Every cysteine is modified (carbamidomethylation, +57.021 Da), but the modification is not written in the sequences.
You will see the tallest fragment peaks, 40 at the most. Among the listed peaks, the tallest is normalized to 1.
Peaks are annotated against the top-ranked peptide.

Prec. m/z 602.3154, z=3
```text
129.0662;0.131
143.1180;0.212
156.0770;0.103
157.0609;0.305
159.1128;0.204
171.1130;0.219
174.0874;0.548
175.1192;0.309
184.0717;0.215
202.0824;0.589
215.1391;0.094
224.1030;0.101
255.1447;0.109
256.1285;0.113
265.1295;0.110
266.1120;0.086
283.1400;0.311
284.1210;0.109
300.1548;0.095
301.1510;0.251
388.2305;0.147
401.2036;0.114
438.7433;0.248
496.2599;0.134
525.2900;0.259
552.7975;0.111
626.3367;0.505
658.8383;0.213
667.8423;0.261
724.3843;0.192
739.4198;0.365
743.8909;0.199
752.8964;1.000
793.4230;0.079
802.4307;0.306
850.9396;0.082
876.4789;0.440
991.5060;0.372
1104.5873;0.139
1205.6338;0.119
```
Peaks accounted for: {"143.1180": "int. GL-CO", "171.1130": "int. GL", "174.0874": "a2", "175.1192": "y1", "184.0717": "b2-H2O", "202.0824": "b2", "215.1391": "int. TL", "283.1400": "b3-H2O", "284.1210": "b3-NH3", "300.1548": "int. GLE", "301.1510": "b3", "388.2305": "y3", "401.2036": "int. GLET", "438.7433": "y7++", "496.2599": "y8++", "525.2900": "y4", "552.7975": "y9++", "626.3367": "y5", "658.8383": "y11-H2O++", "667.8423": "y11++", "724.3843": "y12++", "739.4198": "y6", "743.8909": "y13-H2O++", "752.8964": "y13++", "793.4230": "y14-H2O++", "802.4307": "y14++", "876.4789": "y7", "991.5060": "y8", "1104.5873": "y9", "1205.6338": "y10"}
Sequences that fit:
  NSVGLETLDHLTHNVR, 0.99
Modified residues: none | Molecular formula: C76H125N25O26 | Precursor mass error: +0.9 ppm | Species: Myxococcus xanthus

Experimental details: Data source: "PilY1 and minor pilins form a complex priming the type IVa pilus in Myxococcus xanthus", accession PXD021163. organism=Myxococcus xanthus DK 1622. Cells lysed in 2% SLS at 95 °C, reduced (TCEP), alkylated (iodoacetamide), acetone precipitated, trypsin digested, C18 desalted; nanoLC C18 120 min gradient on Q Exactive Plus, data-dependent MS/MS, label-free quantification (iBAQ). Sample details: strain: DK1622 derivative. Proteolysis was carried out with trypsin.